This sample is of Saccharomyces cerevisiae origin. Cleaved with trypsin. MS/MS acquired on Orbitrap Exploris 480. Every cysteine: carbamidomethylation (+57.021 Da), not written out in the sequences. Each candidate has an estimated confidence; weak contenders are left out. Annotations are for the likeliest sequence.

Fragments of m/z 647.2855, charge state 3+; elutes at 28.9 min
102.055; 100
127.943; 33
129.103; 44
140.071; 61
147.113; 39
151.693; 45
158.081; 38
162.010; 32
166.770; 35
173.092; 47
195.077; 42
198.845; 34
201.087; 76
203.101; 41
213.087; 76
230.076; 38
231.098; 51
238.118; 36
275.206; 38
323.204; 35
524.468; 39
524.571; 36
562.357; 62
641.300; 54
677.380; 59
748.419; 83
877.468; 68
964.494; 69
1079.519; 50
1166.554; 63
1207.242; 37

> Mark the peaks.
147.113: y1
275.206: y2
562.357: y5
677.380: y6
748.419: y7
877.468: y8
964.494: y9
1079.519: y10
1166.554: y11
641.300: y12^2
231.098: b2
129.103: y1-H2O
213.087: b2-H2O
102.055: a1
203.101: a2
173.092: int. TA
201.087: int. AE
230.076: int. ND

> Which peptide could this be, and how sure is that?
ETAENNDSDSEADTSVKK
Reliability: 0.99

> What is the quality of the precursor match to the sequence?
The calculated m/z comes out at 647.2836, for an error of +2.9 ppm.

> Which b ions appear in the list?
b2.